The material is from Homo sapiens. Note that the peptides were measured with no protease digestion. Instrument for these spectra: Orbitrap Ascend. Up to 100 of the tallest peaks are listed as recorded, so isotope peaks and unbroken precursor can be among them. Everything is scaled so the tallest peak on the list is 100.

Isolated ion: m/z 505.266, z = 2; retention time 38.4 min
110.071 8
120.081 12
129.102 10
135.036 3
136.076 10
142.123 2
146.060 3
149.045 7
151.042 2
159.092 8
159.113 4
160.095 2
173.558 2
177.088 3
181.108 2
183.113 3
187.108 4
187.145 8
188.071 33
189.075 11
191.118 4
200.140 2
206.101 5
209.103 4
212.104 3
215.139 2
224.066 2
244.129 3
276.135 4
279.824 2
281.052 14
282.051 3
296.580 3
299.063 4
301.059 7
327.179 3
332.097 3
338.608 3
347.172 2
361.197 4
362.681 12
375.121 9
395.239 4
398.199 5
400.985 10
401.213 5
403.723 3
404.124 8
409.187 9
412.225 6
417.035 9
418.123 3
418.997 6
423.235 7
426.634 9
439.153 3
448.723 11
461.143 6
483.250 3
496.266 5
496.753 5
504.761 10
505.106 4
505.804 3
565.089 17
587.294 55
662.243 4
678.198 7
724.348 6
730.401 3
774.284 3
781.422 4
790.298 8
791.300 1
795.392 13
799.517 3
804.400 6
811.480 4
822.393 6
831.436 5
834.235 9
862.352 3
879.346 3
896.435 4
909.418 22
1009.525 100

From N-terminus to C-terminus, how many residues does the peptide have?
8 residues long.

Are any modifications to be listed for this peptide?
The answer is no.

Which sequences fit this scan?
ITAHPERW, probability 98%

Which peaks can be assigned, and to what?
1009.525 prec | 587.294 y4 | 795.392 y6 | 362.681 y5++ | 448.723 y7++ | 159.092 imm W | 110.071 imm H | 187.145 a2 | 423.235 b4 | 724.348 y5 | 398.199 y6++ | 496.753 prec-NH3++ | 395.239 a4 | 361.197 y2 | 896.435 y7 | 215.139 b2 | 160.095 imm W M+1

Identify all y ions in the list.
y2, y4, y5, y6 and y7.